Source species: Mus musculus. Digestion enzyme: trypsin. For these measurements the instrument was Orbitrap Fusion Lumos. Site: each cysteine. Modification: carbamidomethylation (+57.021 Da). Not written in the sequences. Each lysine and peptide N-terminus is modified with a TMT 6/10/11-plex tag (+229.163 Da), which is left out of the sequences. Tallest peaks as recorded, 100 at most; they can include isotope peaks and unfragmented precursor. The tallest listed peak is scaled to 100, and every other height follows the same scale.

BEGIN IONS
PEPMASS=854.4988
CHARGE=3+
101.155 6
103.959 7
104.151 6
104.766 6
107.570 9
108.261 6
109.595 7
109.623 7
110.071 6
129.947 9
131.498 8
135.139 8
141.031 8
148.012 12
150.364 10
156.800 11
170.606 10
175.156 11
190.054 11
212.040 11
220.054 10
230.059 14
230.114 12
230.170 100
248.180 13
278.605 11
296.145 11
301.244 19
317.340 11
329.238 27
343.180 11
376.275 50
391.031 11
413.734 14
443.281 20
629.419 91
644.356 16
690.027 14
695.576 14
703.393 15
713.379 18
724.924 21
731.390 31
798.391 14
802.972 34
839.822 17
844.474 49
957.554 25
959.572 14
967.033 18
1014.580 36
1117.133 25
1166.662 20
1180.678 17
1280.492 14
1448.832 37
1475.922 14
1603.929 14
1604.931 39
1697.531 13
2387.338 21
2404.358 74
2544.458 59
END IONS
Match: VNNSSLIGVGYTQTLRPGVK
Match confidence: 0.99
Modifications: only the fixed ones | Monoisotopic mass: 2560.4743 Da | Mass error: +0.1 ppm | Bonds covered: 10 of 19 | Observed mass: 2560.475 Da
Fragment ions: 230.114 -> int TQ, 230.170 -> whole tag, 301.244 -> a1, 329.238 -> b1, 376.275 -> y1, 443.281 -> b2, 629.419 -> y4, 644.356 -> b4, 703.393 -> a5, 713.379 -> b5-H2O, 724.924 -> y11++, 731.390 -> b5, 802.972 -> y13++, 844.474 -> b6, 957.554 -> b7, 959.572 -> y16++, 967.033 -> b16++, 1014.580 -> b8, 1117.133 -> y19++, 1448.832 -> y11, 1604.931 -> y13